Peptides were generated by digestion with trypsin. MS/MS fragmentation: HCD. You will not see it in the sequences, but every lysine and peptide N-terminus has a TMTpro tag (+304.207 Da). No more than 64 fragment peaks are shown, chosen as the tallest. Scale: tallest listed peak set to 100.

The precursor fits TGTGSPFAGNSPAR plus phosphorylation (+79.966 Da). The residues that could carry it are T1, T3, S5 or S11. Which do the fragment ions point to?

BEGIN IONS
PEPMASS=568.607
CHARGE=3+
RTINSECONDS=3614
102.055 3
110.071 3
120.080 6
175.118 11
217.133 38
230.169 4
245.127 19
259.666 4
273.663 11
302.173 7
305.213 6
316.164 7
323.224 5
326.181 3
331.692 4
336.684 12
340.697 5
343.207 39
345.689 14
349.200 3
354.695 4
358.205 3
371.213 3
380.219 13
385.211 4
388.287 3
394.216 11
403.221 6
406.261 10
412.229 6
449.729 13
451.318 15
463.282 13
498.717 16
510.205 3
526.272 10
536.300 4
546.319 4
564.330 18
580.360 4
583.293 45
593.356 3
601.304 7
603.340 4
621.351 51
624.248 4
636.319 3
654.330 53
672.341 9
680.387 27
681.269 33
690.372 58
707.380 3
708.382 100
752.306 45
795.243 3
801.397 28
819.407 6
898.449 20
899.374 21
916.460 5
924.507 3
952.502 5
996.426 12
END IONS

Result: site S11, TGTGSPFAGNS(+79.97)PAR. On the basis of y6 at 681.269, b5 at 708.382 and y7 at 752.306, the site that fits is S11, not S5. b4 at 621.351, b5 at 708.382 and y7 at 752.306 will fit S11 but will not fit T3. Ion evidence (b4 at 621.351, b5 at 708.382 and y7 at 752.306) fits S11, not T1.

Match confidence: almost certain, 99%
Peak annotations:
175.118	y1
343.207	y3
510.205	y4
624.248	y5
681.269	y6
752.306	y7
899.374	y8
996.426	y9
498.717	y9++
406.261	b1
463.282	b2
564.330	b3
621.351	b4
708.382	b5
952.502	b7
326.181	y3-NH3
412.229	y4-H3PO4
526.272	y5-H3PO4
583.293	y6-H3PO4
654.330	y7-H3PO4
801.397	y8-H3PO4
898.449	y9-H3PO4
449.729	y9-H3PO4++
546.319	b3-H2O
603.340	b4-H2O
690.372	b5-H2O
593.356	a4
680.387	a5
924.507	a7
217.133	internal-PF-CO
245.127	internal-PF
316.164	internal-PFA
120.080	immonium F
305.213	intact tag